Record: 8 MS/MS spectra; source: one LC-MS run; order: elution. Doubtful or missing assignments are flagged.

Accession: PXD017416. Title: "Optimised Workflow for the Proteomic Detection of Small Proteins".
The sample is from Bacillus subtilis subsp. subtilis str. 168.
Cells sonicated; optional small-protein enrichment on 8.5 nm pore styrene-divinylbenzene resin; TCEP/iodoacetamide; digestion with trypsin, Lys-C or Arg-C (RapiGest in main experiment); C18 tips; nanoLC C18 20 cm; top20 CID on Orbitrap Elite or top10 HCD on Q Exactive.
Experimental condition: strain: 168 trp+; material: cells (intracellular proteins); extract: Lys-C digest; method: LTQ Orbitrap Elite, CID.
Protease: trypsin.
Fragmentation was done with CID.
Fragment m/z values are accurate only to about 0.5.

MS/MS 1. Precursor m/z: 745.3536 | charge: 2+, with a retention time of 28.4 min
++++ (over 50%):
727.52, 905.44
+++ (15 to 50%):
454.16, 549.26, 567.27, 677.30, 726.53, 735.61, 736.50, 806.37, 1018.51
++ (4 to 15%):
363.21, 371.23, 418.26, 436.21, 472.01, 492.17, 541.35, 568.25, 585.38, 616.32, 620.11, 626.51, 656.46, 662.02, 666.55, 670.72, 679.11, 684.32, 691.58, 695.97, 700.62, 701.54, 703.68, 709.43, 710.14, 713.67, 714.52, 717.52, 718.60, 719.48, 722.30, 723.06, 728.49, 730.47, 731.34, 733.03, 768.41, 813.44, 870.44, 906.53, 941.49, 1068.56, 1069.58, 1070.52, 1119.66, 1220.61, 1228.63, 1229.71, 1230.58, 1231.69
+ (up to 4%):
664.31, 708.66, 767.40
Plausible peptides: {"(+26.02)-ENTTIVEGAGETDK": "85%", "another sequence or form": "15%"}
Protein match: Chaperonin GroEL (groEL, P28598); Protein's organism: Bacillus subtilis
Annotation: 905.44: y9 | 806.37: y8 | 567.27: b5-H2O | 677.30: y7 | 549.26: y5 | 1018.51: y10 | 454.16: b4-H2O | 1119.66: y11 | 684.32: b6 | 585.38: b5 | 813.44: b7 | 1220.61: y12 | 492.17: y4 | 870.44: b8 | 941.49: b9 | 1228.63: b12 | 1229.71: b12 isotope | 656.46: a6 | 363.21: y3 | 371.23: b3 | 906.53: y9 isotope

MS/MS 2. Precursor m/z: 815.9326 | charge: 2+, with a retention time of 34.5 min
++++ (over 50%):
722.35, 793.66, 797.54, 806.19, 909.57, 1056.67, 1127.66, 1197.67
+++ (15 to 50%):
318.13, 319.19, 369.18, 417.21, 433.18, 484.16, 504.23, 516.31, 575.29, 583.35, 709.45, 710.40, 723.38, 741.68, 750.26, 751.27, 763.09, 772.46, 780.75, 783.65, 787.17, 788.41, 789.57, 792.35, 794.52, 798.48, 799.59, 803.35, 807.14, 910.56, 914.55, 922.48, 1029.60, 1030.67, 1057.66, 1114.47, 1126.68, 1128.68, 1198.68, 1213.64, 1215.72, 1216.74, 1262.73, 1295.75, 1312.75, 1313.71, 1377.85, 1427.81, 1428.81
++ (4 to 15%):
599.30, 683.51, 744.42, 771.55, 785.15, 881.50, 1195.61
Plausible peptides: {"RPDQLVTVFAGQD(+57.02)K": "55%", "RPDQLVTVFAGQDK(+57.02)": "15%", "another sequence or form": "30%"}
The doubt is over which residue is modified.
Annotation, taking the likeliest candidate: 722.35: y6 | 1127.66: b10 | 909.57: b8 | 1056.67: b9 | 709.45: b6 | 504.23: y4 | 1312.75: b12 | 1128.68: b10 isotope | 575.29: y5 | 922.48: y8 | 1313.71: b12 isotope | 1262.73: y11 | 910.56: b8 isotope | 723.38: y6 isotope | 710.40: b6 isotope | 1057.66: b9 isotope | 319.19: y2 | 1377.85: y12 | 1295.75: b12-NH3 | 369.18: b3

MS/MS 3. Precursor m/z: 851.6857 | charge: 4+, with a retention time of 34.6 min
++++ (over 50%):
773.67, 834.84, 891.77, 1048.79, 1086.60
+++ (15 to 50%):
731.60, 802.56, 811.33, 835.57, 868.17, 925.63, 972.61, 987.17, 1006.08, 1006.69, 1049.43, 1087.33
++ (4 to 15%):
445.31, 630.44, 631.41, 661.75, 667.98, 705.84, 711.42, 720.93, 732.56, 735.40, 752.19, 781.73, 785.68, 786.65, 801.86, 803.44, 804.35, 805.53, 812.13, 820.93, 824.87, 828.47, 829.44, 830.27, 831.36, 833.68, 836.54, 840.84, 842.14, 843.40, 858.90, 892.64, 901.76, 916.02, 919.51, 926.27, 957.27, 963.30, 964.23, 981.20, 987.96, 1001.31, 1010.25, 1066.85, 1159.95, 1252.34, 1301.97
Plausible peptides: {"RAGYTAVISHRSGETEDSTIADIAVATNAGQIK via the M+1 peak": "65%", "RAGYTAVISHR(+0.98)SGETEDSTIADIAVATNAGQIK": "15%", "another sequence or form": "20%"}
Annotation, taking the likeliest candidate: 1086.60: b32^3 | 834.84: b24^3 | 773.67: b22^3 | 891.77: b26^3 | 1048.79: b31^3 | 811.33: b23^3 | 868.17: b25^3 | 987.17: b29^3 | 802.56: y8 | 1087.33: y22-H2O^2 | 731.60: y7 | 1006.08: b30^3 | 972.61: y10 | 1159.95: b22^2 | 963.30: b28^3 | 919.51: b9 | 732.56: y7 isotope | 1066.85: b20^2 | 901.76: y9 | 630.44: y6 | 803.44: y8 isotope | 1010.25: b19^2 | 916.02: b17^2 | 445.31: y4

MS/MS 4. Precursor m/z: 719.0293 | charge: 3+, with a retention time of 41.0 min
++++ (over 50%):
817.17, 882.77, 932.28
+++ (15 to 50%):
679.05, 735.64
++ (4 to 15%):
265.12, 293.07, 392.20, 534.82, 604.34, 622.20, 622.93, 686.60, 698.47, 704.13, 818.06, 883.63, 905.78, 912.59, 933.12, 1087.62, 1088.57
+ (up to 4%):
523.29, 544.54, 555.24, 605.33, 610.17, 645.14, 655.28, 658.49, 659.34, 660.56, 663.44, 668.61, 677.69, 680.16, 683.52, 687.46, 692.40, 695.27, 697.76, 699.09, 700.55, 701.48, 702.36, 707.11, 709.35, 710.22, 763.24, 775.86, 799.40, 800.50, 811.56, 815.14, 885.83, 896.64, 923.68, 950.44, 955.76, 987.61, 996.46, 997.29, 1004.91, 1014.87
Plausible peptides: {"YEVMYIIRPNIDEES(+27.99)KK": "45%", "YEVMYIIRPNIDEESK(+27.99)K": "35%", "YEVMYIIRPNIDEESKK(+27.99)": "5%"}
The doubt is over which residue is modified.
Protein match: Small ribosomal subunit protein bS6 (rpsF, P21468); Protein's organism: Bacillus subtilis
Annotation, taking the likeliest candidate: 932.28: y15^2 | 882.77: y14^2 | 817.17: y13^2 | 735.64: y12^2 | 679.05: y11^2 | 293.07: b2 | 392.20: b3 | 1087.62: y9 | 534.82: b8^2 | 1088.57: y9 isotope | 265.12: a2 | 912.59: b7 | 799.40: b6 | 544.54: y9^2 | 523.29: b4

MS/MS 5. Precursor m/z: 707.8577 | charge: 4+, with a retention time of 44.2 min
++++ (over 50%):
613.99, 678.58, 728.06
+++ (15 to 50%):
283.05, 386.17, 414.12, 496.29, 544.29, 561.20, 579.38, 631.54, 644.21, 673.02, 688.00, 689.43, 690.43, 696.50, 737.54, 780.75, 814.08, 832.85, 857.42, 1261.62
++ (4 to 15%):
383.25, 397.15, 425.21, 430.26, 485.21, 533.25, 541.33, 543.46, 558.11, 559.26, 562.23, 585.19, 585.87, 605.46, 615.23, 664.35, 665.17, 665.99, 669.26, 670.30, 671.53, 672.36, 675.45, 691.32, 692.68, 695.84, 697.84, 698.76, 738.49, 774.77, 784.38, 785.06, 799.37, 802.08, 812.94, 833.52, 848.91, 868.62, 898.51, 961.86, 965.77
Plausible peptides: {"(+26.02)-SLEEGQEVSFEIVEGNRGPQASNVVK": "30%", "another sequence or form": "70%"}
Annotation: 613.99: y12^2 | 728.06: y14^2 | 678.58: y13^2 | 688.00: b12^2 | 631.54: b11^2 | 737.54: b13^2 | 1261.62: b11 | 898.51: b8 | 784.38: y15^2 | 802.08: b14^2 | 848.91: y16^2 | 485.21: b4 | 965.77: b17^2 or y18^2 | 799.37: b7

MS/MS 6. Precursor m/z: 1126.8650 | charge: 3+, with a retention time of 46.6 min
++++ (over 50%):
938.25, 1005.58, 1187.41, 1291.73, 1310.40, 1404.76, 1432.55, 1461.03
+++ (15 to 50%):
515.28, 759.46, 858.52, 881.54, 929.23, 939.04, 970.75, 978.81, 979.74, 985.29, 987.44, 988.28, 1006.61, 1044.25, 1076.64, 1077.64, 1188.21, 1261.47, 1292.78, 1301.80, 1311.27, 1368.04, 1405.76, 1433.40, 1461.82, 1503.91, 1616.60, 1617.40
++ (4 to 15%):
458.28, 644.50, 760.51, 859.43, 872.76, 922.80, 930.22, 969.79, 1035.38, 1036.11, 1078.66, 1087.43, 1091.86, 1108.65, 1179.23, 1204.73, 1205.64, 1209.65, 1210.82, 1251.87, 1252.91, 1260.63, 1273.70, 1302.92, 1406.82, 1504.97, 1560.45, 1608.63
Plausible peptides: {"SAIAN(+0.98)AEHNYEM(+15.99)DANNLVISQAFVDEGPTLK": "20%", "SAIANAEHN(+0.98)YEM(+15.99)DANNLVISQAFVDEGPTLK": "20%", "SAIANAEHNYEM(+15.99)DAN(+0.98)NLVISQAFVDEGPTLK": "20%", "SAIANAEHNYEM(+15.99)DANNLVISQ(+0.98)AFVDEGPTLK": "15%", "another sequence or form": "25%"}
The doubt is over which residue is modified.
Annotation, taking the likeliest candidate: 938.25: b17^2 | 1461.03: b27^2 or y26^2 | 1404.76: y13 | 1291.73: y12 | 1310.40: b24^2 | 1187.41: b22^2 | 1432.55: b26^2 | 1005.58: y9 | 759.46: y7 | 988.28: b18^2 | 1044.25: b19^2 | 1076.64: y10 | 858.52: y8 | 1301.80: b24-H2O^2 | 1368.04: b25^2 | 1405.76: y13 isotope | 515.28: y5 | 1261.47: b23^2 | 1077.64: y10 isotope | 1503.91: y14 | 1006.61: y9 isotope | 760.51: y7 isotope | 1504.97: y14 isotope | 1204.73: y11 | 458.28: b5 or y4 | 644.50: y6 | 859.43: y8 isotope | 1205.64: y11 isotope | 1273.70: y12-H2O | 1560.45: b29^2

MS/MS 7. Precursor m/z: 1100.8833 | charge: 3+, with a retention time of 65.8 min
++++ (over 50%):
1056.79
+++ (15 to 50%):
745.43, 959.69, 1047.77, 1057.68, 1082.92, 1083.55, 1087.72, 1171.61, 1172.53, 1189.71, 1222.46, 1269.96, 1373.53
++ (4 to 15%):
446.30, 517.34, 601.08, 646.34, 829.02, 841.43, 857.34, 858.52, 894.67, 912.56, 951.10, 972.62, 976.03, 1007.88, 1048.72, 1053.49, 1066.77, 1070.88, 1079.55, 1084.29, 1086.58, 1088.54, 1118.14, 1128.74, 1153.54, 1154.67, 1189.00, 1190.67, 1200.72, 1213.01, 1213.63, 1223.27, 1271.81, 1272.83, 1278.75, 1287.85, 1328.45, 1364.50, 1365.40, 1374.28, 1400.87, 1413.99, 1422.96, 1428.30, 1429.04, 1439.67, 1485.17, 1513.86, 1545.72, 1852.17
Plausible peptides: {"GLNTAVGDEGGFAPNLGSNEEALQTIVEAIE(+57.02)K": "70%", "another sequence or form": "30%"}
Annotation: 1056.79: y19^2 | 1373.53: y26^2 | 1189.71: b13 | 1171.61: b24^2 | 1222.46: b25^2 or y23^2 | 959.69: y8 | 1087.72: y9 | 1047.77: y19-H2O^2 | 1269.96: b26-H2O^2 | 745.43: y6 | 646.34: y5 | 858.52: y7 | 1271.81: y11 | 1328.45: b27^2 | 1422.96: y27^2 | 951.10: y17^2 or b20^2 | 841.43: y7-NH3 | 517.34: y4 | 1513.86: b16 | 1364.50: y26-H2O^2 | 1485.17: b30^2 | 1200.72: y10 | 1190.67: b13 isotope | 1413.99: y27-H2O^2 | 446.30: y3 | 1088.54: y9 isotope | 894.67: y16^2 | 857.34: b9 | 1428.30: b29^2 | 1272.83: y11 isotope | 601.08: y10^2

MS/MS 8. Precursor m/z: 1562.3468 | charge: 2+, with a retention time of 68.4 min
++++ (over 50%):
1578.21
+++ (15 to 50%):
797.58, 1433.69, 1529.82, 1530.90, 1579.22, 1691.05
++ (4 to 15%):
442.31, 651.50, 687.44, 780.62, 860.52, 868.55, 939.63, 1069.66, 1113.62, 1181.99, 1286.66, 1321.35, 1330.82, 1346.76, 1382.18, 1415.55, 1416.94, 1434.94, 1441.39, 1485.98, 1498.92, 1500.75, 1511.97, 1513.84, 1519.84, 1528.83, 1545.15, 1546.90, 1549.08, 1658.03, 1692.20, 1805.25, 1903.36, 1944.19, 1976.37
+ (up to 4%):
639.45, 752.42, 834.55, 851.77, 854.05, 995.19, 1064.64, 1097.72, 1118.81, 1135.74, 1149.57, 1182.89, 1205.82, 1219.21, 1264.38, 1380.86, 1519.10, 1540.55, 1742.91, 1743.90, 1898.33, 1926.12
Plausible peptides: {"(+57.02)-IGMTQVFAENGDLIPVTVIEAAPNVVLQK": "25%", "IGM(+57.02)TQVFAENGDLIPVTVIEAAPNVVLQK": "10%", "another sequence or form": "65%"}
The doubt is over which residue is modified.
Annotation, taking the likeliest candidate: 1578.21: y15 | 1433.69: b13 | 1579.22: y15 isotope | 1529.82: b14-NH3 | 797.58: y7 | 1691.05: y16 | 1382.18: y13 | 1692.20: y16 isotope | 939.63: y9 | 1415.55: b13-H2O | 1546.90: b14 | 687.44: b6 | 1181.99: y11 | 868.55: y8 | 1976.37: y19 | 1528.83: b14-H2O | 442.31: b4-H2O | 1926.12: b18-NH3 | 1205.82: b11 | 1219.21: y23^2 | 834.55: b7 | 1742.91: b16 | 1743.90: b16 isotope | 1182.89: y11 isotope